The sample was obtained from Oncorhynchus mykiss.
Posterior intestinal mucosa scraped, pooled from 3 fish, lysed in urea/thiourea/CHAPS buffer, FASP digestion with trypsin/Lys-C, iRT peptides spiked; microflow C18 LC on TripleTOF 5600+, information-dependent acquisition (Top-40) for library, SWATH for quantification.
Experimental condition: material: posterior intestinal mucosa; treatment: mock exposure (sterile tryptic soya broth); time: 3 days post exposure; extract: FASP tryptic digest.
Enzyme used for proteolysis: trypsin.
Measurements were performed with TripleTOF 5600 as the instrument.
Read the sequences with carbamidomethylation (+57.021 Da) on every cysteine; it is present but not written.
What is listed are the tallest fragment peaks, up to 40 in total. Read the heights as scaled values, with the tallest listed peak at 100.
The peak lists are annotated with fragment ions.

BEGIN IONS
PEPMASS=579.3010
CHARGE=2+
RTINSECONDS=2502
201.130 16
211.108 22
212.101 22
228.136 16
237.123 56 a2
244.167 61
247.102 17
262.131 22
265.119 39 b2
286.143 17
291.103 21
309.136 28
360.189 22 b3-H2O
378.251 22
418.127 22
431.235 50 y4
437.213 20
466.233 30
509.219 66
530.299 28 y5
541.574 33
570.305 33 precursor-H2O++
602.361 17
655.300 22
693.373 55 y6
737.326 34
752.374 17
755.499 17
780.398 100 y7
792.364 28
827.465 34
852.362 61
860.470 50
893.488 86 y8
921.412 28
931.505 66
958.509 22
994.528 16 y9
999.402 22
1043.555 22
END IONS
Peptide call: YTISYVAGQR
Match confidence: confident
Formula: C52H80N14O16 | Backbone bonds with an ion: 6 of 9 | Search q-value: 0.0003 | Neutral mass: 1156.587 Da | Order not fixed by the main ion series: A7-R10